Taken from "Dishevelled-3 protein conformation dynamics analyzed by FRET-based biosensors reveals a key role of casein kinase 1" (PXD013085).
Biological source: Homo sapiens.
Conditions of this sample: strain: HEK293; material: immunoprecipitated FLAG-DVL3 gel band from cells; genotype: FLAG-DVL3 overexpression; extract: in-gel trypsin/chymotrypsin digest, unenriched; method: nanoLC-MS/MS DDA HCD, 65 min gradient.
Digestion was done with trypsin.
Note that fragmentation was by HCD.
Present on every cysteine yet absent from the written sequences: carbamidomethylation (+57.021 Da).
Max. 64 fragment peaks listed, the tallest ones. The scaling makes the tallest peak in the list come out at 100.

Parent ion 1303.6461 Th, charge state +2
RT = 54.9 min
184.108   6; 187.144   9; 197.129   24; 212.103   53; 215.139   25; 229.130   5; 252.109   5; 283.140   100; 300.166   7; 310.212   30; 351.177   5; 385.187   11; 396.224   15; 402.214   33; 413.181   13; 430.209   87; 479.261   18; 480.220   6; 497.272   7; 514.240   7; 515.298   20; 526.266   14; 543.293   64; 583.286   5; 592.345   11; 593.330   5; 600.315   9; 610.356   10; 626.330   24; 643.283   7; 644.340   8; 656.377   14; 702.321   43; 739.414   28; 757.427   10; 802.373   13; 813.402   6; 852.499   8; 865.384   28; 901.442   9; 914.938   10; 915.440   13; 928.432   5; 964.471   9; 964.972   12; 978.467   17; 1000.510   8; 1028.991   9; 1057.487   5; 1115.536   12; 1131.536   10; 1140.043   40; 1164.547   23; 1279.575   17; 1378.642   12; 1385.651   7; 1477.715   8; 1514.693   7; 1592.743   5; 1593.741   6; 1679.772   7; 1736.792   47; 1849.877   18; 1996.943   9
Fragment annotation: y6 702.321, y7 +Y 865.384, y8 +L 978.467, y9 +W 1164.547, y10 +D 1279.575, y11 +V 1378.642, y12 +V 1477.715, y13 +D 1592.743, y14 +S 1679.772, y15 +G 1736.792, y16 +I 1849.877, y17 +F 1996.943, y20^2 +PNA 1140.043, b2 +IT 215.139, b6 610.356, b7 +F 757.427, y20-NH3^2 1131.536, b2-H2O 197.129, b3-H2O 310.212, b6-H2O 592.345, b6-NH3 593.330, b7-H2O 739.414, b8-H2O 852.499, a2 187.144, int. PNA 283.140, int. HNV 351.177, int. IPNA 396.224, int. PNAF 430.209, int. HNVE 480.220, int. YHNV 514.240, int. PNAFI 543.293, int. PNAFIG 600.315, y13 13C 1593.741
Peptide: ITIPNAFIGSDVVDWLYHNVEGF
Chance of being right: 0.99
PTMs: none
Calculated monoisotopic mass: 2605.2853 Da
Error: -2.9 ppm
Explained intensity: 66%
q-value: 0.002
From protein: Segment polarity protein dishevelled homolog DVL-3 (DVL3, Q92997)
Residues: 436-458
Species: Homo sapiens
Observed mass: 2605.278 Da
Peptide ends: one end was not made by the enzyme